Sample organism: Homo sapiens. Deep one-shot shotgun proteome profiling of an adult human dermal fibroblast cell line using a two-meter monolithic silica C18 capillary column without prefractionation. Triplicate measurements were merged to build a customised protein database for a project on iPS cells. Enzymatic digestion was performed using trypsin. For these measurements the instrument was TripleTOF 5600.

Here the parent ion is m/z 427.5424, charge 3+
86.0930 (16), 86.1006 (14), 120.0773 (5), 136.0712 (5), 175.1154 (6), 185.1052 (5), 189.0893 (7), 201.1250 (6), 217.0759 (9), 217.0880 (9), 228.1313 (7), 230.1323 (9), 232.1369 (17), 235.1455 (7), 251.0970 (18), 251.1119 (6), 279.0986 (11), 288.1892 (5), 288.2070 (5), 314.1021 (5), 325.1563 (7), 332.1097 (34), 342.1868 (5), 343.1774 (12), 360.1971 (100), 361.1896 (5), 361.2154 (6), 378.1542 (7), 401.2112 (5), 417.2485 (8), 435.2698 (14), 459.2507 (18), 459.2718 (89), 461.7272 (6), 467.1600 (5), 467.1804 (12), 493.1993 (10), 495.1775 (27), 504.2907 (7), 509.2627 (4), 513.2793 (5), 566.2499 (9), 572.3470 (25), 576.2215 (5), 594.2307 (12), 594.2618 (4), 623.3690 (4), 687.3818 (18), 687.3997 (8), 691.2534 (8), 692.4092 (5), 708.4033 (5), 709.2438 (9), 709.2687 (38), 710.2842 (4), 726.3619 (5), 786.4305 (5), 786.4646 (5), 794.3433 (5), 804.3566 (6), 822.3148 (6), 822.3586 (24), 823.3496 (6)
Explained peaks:
y2 +GR	232.1369
y3 +Q	360.1971
y4 +V	459.2718
y5 +I	572.3470
y6 +D	687.3818
b3 +SED	332.1097
b4 +Y	495.1775
b5 +V	594.2307
b6 +D	709.2687
b7 +I	822.3586
y3-H2O	342.1868
y3-NH3	343.1774
b3-H2O	314.1021
b5-H2O	576.2215
b6-H2O	691.2534
b7-H2O	804.3566
a2	189.0893
a4	467.1804
a5	566.2499
internal DY	279.0986
Possible peptides:
* SEDYVDIVQGR: 99%
Chemical formula: C54H85N15O21 | Theoretical neutral mass: 1279.6044 Da | Precursor mass error: +0.7 ppm | Backbone bonds with an ion: 7 of 10 | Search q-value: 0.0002 | From protein: Procollagen-lysine,2-oxoglutarate 5-dioxygenase 1 (PLOD1, Q02809) | Residues: 431-441 | Stretches of unproven order: S1-D3, G10-R11